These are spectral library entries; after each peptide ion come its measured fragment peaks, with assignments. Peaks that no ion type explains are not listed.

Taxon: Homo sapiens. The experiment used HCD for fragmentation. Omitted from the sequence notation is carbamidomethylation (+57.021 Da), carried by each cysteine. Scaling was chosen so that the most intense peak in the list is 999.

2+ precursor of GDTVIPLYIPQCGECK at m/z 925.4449
1477.716/44 "y12"
1364.634/852 "y11"
1267.582/40 "y10"
1154.497/111 "y9"
991.432/154 "y8"
878.349/999 "y7"
860.335/32 "y7-H2O"
682.821/68 "y11++"
653.237/70 "y5"
572.211/43 "internal PQCGE"
493.205/27 "y4"
487.294/55 "internal IPLY"
486.256/59 "b5"
468.246/63 "b5-H2O"
458.261/67 "a5"
386.149/26 "internal PQC"
374.207/185 "internal PLY"
373.171/322 "b4"
355.161/311 "b4-H2O"
345.176/94 "a4"
274.103/237 "b3"
256.093/159 "b3-H2O"
211.144/116 "internal IP"
201.123/53 "internal TV"
183.149/68 "internal IP-CO"
173.128/30 "internal TV-CO"
136.076/61 "Y immonium"
Estimated confidence: high

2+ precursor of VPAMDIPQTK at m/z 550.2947
903.458/476 "y8"
832.421/379 "y7"
701.381/243 "y6"
586.356/260 "y5"
528.247/105 "internal PAMDI"
500.759/947 "y9++"
473.271/774 "y4"
415.163/182 "internal PAMD"
248.160/386 "y2"
197.128/282 "b2"
169.133/309 "a2"
147.112/433 "y1"
130.086/230 "y1-NH3"
129.102/999 "y1-H2O"
101.071/273 "Q immonium"
Estimated confidence: high

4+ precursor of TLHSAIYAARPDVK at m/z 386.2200
919.513/73 "y8"
756.444/190 "y7"
685.407/144 "y6"
623.357/136 "b6"
605.347/104 "b6-H2O"
510.272/349 "b5"
492.261/505 "b5-H2O"
482.277/66 "a5"
460.258/274 "y8++"
440.229/241 "internal ARPD"
439.233/98 "b4"
421.223/132 "b4-H2O"
378.725/278 "y7++"
352.202/192 "b3"
343.209/169 "y6++"
334.191/74 "b3-H2O"
251.152/127 "internal LH"
246.184/877 "y2"
228.172/105 "y2-H2O"
225.100/86 "internal HS"
207.090/66 "internal HS-H2O"
187.146/101 "a2"
147.114/412 "y1"
136.077/999 "Y immonium"
130.088/232 "y1-NH3"
129.104/401 "y1-H2O"
110.073/215 "H immonium"
Estimated confidence: high

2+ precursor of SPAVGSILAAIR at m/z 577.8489
970.603/326 "y10"
899.566/371 "y9"
800.498/999 "y8"
782.488/29 "y8-H2O"
743.477/152 "y7"
656.445/64 "y6"
543.361/112 "y5"
534.331/18 "y11++"
430.276/64 "y4"
413.251/14 "y4-NH3"
412.219/19 "b5"
359.240/43 "y3"
355.197/48 "b4"
342.213/20 "y3-NH3"
337.187/15 "b4-H2O"
327.202/84 "a4"
288.202/16 "y2"
271.177/29 "y2-NH3"
268.165/36 "internal PAV"
258.145/20 "internal GSI"
256.129/508 "b3"
240.134/17 "internal GSI-H2O"
238.118/77 "b3-H2O"
185.092/283 "b2"
175.119/96 "y1"
171.112/19 "internal AV"
169.097/97 "internal PA"
157.097/192 "a2"
143.118/50 "internal AV-CO"
141.102/53 "internal PA-CO"
Estimated confidence: high

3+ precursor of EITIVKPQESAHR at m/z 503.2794
952.499/142 "y8"
824.399/999 "y7"
807.375/31 "y7-NH3"
633.351/395 "y11++"
599.287/114 "y5"
582.828/130 "y10++"
573.821/26 "y10-H2O++"
526.286/351 "y9++"
476.751/460 "y8++"
470.246/93 "y4"
468.239/28 "y8-NH3++"
467.746/28 "y8-H2O++"
412.703/562 "y7++"
383.215/33 "y3"
326.170/169 "b3-H2O"
312.179/26 "y2"
243.134/92 "b2"
228.170/217 "internal VK"
226.118/28 "internal PQ"
225.122/102 "b2-H2O"
215.139/936 "a2"
175.119/102 "y1"
110.071/148 "H immonium"
Estimated confidence: high

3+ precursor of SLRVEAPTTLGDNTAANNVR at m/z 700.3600
1031.486/132 "y10"
1014.459/116 "y10-NH3"
955.522/98 "b9"
937.507/142 "b9-H2O"
859.443/109 "y8"
836.461/121 "b8-H2O"
745.392/138 "y7"
656.372/516 "b6"
644.349/274 "y6"
628.377/113 "a6"
585.340/475 "b5"
573.312/488 "y5"
557.339/109 "a5"
556.286/99 "y5-NH3"
357.225/117 "b3"
274.190/100 "y2"
215.140/112 "internal TL"
201.125/186 "b2"
187.145/138 "internal TL-CO"
175.119/999 "y1"
173.129/263 "a2"
171.113/105 "internal LG"
158.093/107 "y1-NH3"
Estimated confidence: fairly high